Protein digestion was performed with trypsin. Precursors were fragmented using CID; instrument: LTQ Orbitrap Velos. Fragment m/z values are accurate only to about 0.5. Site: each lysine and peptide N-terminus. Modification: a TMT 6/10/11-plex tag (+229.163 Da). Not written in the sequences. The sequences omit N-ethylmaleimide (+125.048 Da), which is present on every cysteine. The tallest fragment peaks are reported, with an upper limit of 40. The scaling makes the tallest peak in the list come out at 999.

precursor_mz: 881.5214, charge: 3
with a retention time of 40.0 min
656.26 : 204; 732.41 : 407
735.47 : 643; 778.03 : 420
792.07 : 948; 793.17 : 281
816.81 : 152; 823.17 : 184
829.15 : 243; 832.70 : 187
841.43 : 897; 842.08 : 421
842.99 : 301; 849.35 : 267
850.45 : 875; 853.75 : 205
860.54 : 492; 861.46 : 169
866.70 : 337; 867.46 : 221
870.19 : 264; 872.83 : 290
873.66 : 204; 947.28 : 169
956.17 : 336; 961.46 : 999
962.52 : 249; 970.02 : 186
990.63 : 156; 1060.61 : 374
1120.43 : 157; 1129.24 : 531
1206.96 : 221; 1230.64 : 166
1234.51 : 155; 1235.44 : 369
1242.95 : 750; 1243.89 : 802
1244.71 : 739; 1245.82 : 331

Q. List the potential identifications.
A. {"RPNKPLFTGLVTQCQK": "99%"}

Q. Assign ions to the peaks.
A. 732.41 y3, 735.47 b9^2+, 792.07 b10^2+, 832.70 b11-H2O^2+, 841.43 b11^2+, 860.54 y4, 861.46 y4 iso1, 947.28 b13-H2O^2+, 956.17 b13^2+, 961.46 y5, 962.52 y5 iso1, 1060.61 y6, 1129.24 y15^2+, 1230.64 y8

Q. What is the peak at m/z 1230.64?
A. m/z 1230.64 corresponds to y8, i.e. the last 8 residues (GLVTQCQK), charge 1+.